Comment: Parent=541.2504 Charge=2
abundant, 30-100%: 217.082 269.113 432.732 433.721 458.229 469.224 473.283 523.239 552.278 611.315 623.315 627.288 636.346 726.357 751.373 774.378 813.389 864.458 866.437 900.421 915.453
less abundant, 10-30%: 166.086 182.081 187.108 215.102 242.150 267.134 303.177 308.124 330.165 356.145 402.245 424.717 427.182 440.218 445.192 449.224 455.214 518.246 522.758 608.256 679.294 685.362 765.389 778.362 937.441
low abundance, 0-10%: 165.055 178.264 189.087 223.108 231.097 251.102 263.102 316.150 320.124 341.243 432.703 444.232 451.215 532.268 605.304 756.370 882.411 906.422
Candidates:
1) SGYYRVSSY 0.99
Chemical formula: C49H68N12O16; Matched intensity: 37%; Bonds covered: 7 of 8; From protein: Broad substrate specificity ATP-binding cassette transporter ABCG2 (ABCG2, Q9UNQ0); Position in protein: 461-469; Species: Homo sapiens; Observed mass: 1080.486 Da; Residues whose order the peaks leave open: S1-G2
Interpreted peaks: b7 (813.389), y6 (774.378), b8 (900.421), b6 (726.357), y2 (269.113), y7(2+) (469.224), y5 (611.315), b5 (627.288), y1 (182.081), b3 (308.124), y7 (937.441), y4 (455.214), y3 (356.145), y2-18 (251.102), b8-18 (882.411), y6-18 (756.370)

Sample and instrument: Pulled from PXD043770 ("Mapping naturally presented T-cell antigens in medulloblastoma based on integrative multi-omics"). Biological source: Homo sapiens. Experimental condition: material: brain tumor tissue; clinical group: medulloblastoma; extract: HLA class I immunoprecipitation (W6/32). The experiment did not involve protease digestion of the sample. Instrument and fragmentation method: Orbitrap Fusion Lumos, CID.